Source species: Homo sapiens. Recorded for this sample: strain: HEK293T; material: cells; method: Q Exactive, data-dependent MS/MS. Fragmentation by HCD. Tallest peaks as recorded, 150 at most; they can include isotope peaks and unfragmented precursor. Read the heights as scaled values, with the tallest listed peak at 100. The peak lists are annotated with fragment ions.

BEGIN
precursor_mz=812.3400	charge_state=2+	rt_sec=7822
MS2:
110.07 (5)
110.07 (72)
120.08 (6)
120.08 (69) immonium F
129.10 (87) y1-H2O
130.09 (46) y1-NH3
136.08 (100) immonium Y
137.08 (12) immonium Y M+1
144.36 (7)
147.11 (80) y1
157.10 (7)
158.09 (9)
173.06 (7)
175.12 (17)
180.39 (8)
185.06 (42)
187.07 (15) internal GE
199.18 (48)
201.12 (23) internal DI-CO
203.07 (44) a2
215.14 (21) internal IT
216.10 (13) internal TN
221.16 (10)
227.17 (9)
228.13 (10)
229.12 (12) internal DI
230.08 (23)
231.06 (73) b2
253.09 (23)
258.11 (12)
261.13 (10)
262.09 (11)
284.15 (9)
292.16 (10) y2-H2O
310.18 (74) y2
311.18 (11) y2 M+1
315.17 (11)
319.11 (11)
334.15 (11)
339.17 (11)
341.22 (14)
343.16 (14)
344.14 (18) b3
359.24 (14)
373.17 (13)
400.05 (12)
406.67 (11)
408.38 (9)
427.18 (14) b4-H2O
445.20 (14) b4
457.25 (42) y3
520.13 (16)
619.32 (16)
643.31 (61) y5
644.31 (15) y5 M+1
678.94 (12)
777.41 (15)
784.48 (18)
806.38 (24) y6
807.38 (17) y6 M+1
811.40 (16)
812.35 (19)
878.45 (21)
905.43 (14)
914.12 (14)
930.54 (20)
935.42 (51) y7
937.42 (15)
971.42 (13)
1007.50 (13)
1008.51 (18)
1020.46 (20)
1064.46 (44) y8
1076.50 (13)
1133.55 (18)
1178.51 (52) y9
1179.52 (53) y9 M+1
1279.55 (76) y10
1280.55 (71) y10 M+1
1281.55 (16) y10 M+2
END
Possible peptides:
#1 DDITNEEYGEFYK isolated at M+1	more likely than not, 80%
#2 DDITN(+0.98)EEYGEFYK	less likely, 10%
Either deamidation, or the instrument picked a heavier isotope.